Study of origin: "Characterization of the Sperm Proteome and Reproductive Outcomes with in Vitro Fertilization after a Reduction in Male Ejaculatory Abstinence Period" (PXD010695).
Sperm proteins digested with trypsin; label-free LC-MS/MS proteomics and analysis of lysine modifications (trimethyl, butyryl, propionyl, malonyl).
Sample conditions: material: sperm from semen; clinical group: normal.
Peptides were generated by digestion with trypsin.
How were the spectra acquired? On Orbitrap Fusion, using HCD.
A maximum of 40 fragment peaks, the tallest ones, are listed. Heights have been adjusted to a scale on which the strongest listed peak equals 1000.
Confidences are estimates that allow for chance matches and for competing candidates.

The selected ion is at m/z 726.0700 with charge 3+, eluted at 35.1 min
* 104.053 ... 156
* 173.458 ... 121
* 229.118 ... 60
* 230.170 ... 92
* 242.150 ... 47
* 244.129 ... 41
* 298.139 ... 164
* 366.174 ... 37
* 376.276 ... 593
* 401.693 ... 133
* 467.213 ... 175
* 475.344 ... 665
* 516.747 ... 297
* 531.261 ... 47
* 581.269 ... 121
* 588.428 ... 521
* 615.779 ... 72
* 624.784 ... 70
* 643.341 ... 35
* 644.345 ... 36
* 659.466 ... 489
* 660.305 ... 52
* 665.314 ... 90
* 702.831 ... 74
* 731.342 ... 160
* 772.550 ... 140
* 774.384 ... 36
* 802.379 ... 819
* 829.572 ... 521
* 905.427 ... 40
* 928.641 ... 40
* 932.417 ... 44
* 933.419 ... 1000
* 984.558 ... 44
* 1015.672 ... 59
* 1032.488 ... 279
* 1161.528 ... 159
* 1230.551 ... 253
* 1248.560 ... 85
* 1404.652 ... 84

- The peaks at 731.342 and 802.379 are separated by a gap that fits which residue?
  Subtraction gives 71.037, which matches the residue mass of alanine (A) (71.037).

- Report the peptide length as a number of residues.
  The peptide is 17 residues long.

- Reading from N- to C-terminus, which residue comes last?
  Lysine (K).

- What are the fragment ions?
  376.276 (y1), 475.344 (y2), 588.428 (y3), 659.466 (y4), 772.550 (y5), 829.572 (y6), 928.641 (y7), 1015.672 (y8), 531.261 (b3), 660.305 (b4), 731.342 (b5), 802.379 (b6), 933.419 (b7), 1032.488 (b8), 1161.528 (b9), 1248.560 (b10), 1404.652 (b12), 1230.551 (b10-H2O), 774.384 (a6), 905.427 (a7), 229.118 (int. VE), 242.150 (int. GLA), 244.129 (int. SVG), 104.053 (Imm-M), 230.170 (cleaved tag)

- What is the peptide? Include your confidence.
  - [TMT6plex]-GEDEAAMVESVGLALVK[TMT6plex]	99%

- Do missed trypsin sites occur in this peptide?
  No site was missed.

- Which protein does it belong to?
  Bifunctional UDP-N-acetylglucosamine 2-epimerase/N-acetylmannosamine kinase (GNE, Q9Y223), residues 78 to 94.

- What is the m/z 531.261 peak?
  Identity of m/z 531.261: b3 - the first 3 residues (GED), charge 1+.

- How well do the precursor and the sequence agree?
  The calculated m/z is 726.0694, so the error is +0.9 ppm.